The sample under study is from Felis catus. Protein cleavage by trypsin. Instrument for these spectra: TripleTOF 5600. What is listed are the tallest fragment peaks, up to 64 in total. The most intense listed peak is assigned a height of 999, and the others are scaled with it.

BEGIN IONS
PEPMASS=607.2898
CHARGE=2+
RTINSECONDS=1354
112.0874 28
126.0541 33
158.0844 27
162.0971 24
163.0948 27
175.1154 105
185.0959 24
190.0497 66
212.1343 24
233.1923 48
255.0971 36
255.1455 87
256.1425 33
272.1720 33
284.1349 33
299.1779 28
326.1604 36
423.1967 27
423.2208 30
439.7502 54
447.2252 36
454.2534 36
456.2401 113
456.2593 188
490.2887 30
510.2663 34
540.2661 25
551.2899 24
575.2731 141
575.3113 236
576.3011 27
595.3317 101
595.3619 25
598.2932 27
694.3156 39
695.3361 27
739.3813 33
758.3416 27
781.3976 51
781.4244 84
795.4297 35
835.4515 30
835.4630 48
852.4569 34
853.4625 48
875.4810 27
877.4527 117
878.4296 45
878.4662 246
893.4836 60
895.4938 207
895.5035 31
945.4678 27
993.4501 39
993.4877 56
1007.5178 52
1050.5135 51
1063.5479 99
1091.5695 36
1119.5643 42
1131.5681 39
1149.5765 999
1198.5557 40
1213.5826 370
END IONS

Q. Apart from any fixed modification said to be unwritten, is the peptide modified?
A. The answer is yes: acetylation on the N-terminus and oxidation on M1.

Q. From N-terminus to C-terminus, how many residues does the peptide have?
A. Residue count: 9.

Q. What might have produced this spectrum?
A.
* [Acetyl]-M[Oxidation]EPWRPSPR, probability 99%

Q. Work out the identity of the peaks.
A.
R-17 immonium: 112.0874
b1: 190.0497
b2-64: 255.0971
y2-17: 255.1455
y2: 272.1720
y4: 456.2593
y5-17: 595.3317
parent-18(2+): 598.2932
b5: 758.3416
y6-17: 781.3976
y7-17: 878.4662
y7: 895.4938
y8-17: 1007.5178
parent: 1213.5826

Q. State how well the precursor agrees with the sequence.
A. The calculated value is m/z 607.2928, and the resulting error is -4.9 ppm.

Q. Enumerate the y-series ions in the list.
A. y2, y4 and y7.

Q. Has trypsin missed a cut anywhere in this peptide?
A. None present.

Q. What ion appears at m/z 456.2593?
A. m/z 456.2593 = y4; the last 4 residues (PSPR), charge 1+.